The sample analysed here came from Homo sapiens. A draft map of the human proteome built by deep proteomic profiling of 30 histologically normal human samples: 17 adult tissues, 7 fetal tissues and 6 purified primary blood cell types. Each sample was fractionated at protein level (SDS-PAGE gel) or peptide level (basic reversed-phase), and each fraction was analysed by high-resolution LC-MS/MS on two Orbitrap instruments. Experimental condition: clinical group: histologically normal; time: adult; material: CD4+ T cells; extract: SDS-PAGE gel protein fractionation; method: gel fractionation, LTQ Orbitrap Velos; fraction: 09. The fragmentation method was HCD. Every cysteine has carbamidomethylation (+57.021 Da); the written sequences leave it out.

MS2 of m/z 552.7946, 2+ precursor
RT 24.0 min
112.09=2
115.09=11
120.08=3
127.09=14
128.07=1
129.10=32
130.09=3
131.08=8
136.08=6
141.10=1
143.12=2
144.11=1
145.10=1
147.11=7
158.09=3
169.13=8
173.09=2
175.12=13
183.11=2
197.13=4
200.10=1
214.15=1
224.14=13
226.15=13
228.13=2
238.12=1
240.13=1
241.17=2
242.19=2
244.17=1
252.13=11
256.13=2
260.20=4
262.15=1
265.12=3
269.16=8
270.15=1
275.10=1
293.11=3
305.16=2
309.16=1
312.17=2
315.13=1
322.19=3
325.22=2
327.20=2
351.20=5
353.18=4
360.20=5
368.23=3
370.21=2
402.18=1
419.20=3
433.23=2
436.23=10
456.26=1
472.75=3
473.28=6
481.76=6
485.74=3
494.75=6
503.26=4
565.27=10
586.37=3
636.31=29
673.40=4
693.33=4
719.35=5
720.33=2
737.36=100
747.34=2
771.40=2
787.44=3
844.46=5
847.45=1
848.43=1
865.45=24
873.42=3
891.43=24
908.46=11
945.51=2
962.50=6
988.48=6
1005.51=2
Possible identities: {"[+43.0058]-VPKTAENFR": "almost certain, 99%"}
Mods: carbamylation on the N-terminus
Molecular formula: C48H77N15O15
Monoisotopic mass: 1103.5724 Da
Order taken from the database: none
Peaks accounted for: {"112.09": "R-NH3 immonium", "115.09": "a1", "120.08": "F immonium", "145.10": "int. TA-CO", "158.09": "y1-NH3", "173.09": "int. TA", "175.12": "y1", "226.15": "int. PK", "240.13": "b2", "262.15": "b5-NH3^2+", "305.16": "y2-NH3", "315.13": "int. AEN", "322.19": "y2", "327.20": "int. PKT", "351.20": "b3-NH3", "368.23": "b3", "419.20": "y3-NH3", "433.23": "y7^2+", "436.23": "y3", "472.75": "y8-H2O^2+", "481.76": "y8^2+", "565.27": "y4", "636.31": "y5", "719.35": "y6-H2O", "720.33": "y6-NH3", "737.36": "y6", "847.45": "y7-H2O", "848.43": "y7-NH3", "865.45": "y7", "962.50": "y8"}